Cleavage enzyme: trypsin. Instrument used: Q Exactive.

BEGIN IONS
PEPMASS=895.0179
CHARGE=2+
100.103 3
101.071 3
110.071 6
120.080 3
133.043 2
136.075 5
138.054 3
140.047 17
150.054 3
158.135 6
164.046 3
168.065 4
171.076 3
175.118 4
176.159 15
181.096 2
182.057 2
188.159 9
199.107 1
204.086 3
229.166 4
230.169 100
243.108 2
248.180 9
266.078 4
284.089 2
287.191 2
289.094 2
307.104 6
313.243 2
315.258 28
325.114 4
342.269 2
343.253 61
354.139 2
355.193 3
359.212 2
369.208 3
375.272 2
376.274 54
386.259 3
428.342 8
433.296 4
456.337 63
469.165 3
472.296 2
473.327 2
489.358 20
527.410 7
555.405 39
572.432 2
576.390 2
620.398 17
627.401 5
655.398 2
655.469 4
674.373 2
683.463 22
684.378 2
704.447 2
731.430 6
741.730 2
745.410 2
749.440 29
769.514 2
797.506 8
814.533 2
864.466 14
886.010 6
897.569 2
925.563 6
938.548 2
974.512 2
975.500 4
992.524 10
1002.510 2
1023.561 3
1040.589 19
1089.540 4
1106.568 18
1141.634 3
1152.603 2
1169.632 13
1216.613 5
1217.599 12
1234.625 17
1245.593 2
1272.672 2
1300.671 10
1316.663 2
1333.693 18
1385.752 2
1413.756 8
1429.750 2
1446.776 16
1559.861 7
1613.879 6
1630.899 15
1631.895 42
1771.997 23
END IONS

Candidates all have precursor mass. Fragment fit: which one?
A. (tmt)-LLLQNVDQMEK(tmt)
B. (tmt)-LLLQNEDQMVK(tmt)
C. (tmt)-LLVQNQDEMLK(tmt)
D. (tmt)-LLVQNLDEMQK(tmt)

C - (tmt)-LLVQNQDEMLK(tmt). Count the b and y ions that match: 6 for A, 6 for B, 20 for C and 12 for D.

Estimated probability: 0.99
Labelled peaks: 230.169 = intact tag | 456.337 = b2 | 343.253 = b1 | 376.274 = y1 | 555.405 = b3 | 749.440 = y4 | 315.258 = a1 | 683.463 = b4 | 489.358 = y2 | 1040.589 = b7 | 1106.568 = y7 | 1333.693 = y9 | 1234.625 = y8 | 620.398 = y3 | 1446.776 = y10 | 864.466 = y5 | 1169.632 = b8 | 1217.599 = y8-NH3 | 1300.671 = b9 | 992.524 = y6 | 1413.756 = b10 | 428.342 = a2 | 797.506 = b5 | 527.410 = a3 | 925.563 = b6 | 731.430 = y4-H2O | 886.010 = parent-H2O^2 | 1216.613 = y8-H2O | 655.469 = a4 | 1089.540 = y7-NH3 | 975.500 = y6-NH3 | 101.071 = imm Q | 1023.561 = b7-NH3 | 1141.634 = a8 | 1385.752 = a10 | 769.514 = a5 | 897.569 = a6 | 1429.750 = y10-NH3 | 974.512 = y6-H2O | 1316.663 = y9-NH3 | 243.108 = internal QN | 1272.672 = a9 | 1152.603 = b8-NH3